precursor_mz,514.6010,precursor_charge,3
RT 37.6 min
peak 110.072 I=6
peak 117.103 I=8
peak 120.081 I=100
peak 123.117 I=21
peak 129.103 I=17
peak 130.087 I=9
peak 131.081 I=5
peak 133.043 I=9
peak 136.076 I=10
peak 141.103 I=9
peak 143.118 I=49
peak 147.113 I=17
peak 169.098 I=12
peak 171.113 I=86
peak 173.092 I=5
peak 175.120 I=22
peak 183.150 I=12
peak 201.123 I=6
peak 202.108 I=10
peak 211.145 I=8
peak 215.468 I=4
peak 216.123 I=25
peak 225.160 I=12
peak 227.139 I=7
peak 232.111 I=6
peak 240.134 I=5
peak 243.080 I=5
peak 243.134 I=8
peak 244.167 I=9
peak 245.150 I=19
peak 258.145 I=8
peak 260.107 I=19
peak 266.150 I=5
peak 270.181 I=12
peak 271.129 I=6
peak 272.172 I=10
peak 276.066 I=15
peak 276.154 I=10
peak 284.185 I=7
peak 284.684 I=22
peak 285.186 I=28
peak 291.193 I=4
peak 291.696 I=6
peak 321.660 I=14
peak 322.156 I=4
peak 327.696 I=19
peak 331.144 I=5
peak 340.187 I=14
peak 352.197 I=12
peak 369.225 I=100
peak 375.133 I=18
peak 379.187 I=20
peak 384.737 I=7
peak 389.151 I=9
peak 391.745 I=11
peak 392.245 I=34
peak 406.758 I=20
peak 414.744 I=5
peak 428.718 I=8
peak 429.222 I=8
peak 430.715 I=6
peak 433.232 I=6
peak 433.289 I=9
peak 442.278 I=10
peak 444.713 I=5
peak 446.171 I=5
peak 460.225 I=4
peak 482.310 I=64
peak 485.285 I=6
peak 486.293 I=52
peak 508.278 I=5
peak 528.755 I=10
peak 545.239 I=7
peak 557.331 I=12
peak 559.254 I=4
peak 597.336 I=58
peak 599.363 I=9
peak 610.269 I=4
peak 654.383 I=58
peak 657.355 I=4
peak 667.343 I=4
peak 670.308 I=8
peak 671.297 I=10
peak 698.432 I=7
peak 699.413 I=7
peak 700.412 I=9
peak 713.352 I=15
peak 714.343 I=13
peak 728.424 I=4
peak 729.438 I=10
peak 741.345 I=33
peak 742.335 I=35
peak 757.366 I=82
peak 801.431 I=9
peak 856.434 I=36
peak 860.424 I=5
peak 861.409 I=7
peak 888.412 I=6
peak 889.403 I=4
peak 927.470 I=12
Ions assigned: 147.113 [y1], 276.154 [y2], 486.293 [y4], 557.331 [y5], 654.383 [y6], 327.696 [y6^2], 670.308 [b6], 741.345 [b7], 888.412 [b8], 444.713 [b8^2], 528.755 [b10^2], 129.103 [y1-18], 130.087 [y1-17], 258.145 [y2-18], 133.043 [a1], 713.352 [a7], 860.424 [a8], 266.150 [int PAP], 340.187 [int PIE], 508.278 [int PAPIE], 120.081 [immonium F]
Best match: C[+57.0215]RVNS[-18.0106]AAFPAPIEK
Confidence: 0.80
Could also be: another sequence or form (0.20)

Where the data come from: This sample is of Mus musculus origin. Brain homogenate TRAP with anti-GFP magnetic beads after bead and IgG pre-clearing, KCl washes, Laemmli elution, SDS-PAGE single gel slice, in-gel trypsin/Lys-C digestion, label-free LC-MS/MS on Q Exactive HF-X. Protease for the digest: trypsin. Spectra were acquired by HCD fragmentation.